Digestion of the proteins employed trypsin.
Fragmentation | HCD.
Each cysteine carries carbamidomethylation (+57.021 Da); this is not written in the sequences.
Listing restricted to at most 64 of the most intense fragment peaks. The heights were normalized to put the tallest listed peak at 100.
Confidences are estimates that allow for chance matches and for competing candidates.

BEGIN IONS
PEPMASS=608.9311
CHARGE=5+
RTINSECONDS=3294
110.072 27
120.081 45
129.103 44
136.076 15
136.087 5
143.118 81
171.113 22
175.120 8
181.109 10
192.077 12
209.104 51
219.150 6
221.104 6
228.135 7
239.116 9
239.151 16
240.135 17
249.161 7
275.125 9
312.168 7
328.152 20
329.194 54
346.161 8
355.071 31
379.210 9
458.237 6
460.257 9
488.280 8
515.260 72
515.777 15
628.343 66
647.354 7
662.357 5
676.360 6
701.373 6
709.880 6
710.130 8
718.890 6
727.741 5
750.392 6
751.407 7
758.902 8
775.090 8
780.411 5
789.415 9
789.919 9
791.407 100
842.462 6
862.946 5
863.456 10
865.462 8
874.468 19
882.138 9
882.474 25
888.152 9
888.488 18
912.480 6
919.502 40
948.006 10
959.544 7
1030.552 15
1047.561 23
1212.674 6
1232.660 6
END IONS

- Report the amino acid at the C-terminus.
  It is arginine (R).

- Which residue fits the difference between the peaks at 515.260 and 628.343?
  The distance between the peaks is 113.083, which fits the residue mass of leucine or isoleucine (L/I), 113.084.

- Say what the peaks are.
  y1: 175.120
y3: 329.194
y4: 458.237
y5: 515.260
y6: 628.343
y7: 791.407
y8: 919.502
y8²⁺: 460.257
y9: 1047.561
y11²⁺: 647.354
y19³⁺: 727.741
y20³⁺: 751.407
y21³⁺: 775.090
y23³⁺: 842.462
y24³⁺: 888.152
b2: 171.113
b4: 379.210
b17²⁺: 874.468
b18²⁺: 948.006
y3-NH3: 312.168
b17-H2O²⁺: 865.462
a2: 143.118
int. AH-CO: 181.109
int. AH: 209.104
int. HT-H2O: 221.104
int. VQ: 228.135
int. HT: 239.116
int. HH: 275.125
int. AHH: 346.161
H immonium: 110.072
F immonium: 120.081
Y immonium: 136.076
y24³⁺ iso1: 888.488

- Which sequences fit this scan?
  1. AVAHHTTAAFIRVVGSEFVQKYLGEGPR	99%

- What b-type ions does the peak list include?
  b2, b4, b17 and b18.